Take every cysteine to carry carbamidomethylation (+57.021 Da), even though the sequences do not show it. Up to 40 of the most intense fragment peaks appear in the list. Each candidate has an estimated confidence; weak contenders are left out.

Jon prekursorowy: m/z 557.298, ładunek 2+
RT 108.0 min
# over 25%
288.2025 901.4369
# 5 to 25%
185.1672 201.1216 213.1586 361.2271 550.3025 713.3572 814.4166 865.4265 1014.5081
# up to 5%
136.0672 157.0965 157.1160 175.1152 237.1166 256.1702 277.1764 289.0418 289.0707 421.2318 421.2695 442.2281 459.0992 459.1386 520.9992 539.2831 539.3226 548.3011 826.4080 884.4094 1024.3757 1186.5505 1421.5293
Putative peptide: VLSTYFDIR (secure, 99%)
Mods: none; Monoisotopic mass: 1112.5866 Da; Intensity explained: 73%; Bond coverage: 6 of 8; Neutral mass: 1112.581 Da; Order not fixed by the main ion series: F6-D7, I8-R9
Explained peaks: 185.17 is a(2), 201.12 is internal LS, 213.16 is b(2), 288.20 is y(2), 548.30 is parent-H2O^2, 550.30 is y(4), 713.36 is y(5), 814.42 is y(6), 826.41 is b(7), 884.41 is y(7)-NH3, 901.44 is y(7), 1014.51 is y(8)

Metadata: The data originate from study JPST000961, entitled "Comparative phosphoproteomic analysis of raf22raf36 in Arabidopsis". Organism: Arabidopsis thaliana. Protease used: trypsin. Spectra were acquired on TripleTOF 5600.